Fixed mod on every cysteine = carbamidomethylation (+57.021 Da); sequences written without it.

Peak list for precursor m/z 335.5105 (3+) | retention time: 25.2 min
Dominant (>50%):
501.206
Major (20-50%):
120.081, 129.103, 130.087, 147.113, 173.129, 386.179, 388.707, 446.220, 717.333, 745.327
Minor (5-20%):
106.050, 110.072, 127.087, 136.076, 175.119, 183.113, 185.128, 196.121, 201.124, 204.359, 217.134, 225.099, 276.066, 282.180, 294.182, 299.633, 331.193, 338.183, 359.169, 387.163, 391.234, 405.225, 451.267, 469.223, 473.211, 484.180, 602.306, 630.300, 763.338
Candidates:
#1 LDDRNPFK - secure
PTMs: none
Elemental formula: C44H69N13O14
Backbone bonds with an ion: 6 of 7
Source protein: WASH complex subunit 4 (WASHC4, Q2M389)
Organism: Homo sapiens
Residues whose order the peaks leave open: R4-N5
Assignments: 501.21 [internal-DDRN], 129.10 [y1-H2O], 446.22 [y7 2+], 130.09 [y1-NH3], 147.11 [y1], 388.71 [y6 2+], 386.18 [internal-DRN], 120.08 [imm. F], 294.18 [y2], 387.16 [internal-DDR], 201.12 [a2], 391.23 [y3], 359.17 [internal-NPF], 331.19 [y5 2+], 196.12 [y3 2+]

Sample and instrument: The biological source of the sample is Homo sapiens. Sample details: strain: HEK293; material: cells; method: SILAC labelling; fraction: 08. Peptides were generated by digestion with trypsin. Precursors were fragmented using HCD.